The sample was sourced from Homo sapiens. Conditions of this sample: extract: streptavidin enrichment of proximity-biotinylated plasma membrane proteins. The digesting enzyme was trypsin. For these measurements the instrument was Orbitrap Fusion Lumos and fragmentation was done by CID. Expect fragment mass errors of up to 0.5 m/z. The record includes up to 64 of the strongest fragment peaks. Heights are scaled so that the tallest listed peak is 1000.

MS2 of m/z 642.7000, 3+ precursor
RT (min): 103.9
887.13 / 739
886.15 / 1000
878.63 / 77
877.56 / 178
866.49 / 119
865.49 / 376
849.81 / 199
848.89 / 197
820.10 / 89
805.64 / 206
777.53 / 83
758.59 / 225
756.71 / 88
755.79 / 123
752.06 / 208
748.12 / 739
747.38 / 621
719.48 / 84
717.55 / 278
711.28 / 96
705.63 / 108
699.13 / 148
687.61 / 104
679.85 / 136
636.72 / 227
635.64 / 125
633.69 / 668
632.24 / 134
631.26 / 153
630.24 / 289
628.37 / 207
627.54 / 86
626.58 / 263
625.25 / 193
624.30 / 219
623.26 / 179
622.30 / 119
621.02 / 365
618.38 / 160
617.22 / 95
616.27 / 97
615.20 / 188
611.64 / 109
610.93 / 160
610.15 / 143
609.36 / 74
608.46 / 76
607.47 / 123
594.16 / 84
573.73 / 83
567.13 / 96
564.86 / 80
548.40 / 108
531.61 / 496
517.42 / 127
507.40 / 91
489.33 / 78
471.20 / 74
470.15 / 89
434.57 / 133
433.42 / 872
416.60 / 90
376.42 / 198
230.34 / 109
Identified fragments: 433.42 -> y2, 747.38 -> b11^2+, 531.61 -> b7^2+, 865.49 -> y6, 758.59 -> b5, 805.64 -> y12^2+, 376.42 -> y1, 434.57 -> y2 iso1, 517.42 -> b3, 866.49 -> y6 iso1, 548.40 -> y3, 705.63 -> y10^2+, 489.33 -> a3
Shortlist:
1. (tmt)-SVTLQFRPGYDGK(tmt), 0.99
Molecular formula: C82[13C]8H142N20[15N]2O24
Share of listed intensity explained: 27%
Cleavages seen: 7 of 12
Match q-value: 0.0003
Taxon: Homo sapiens
Precursor neutral mass: 1925.078 Da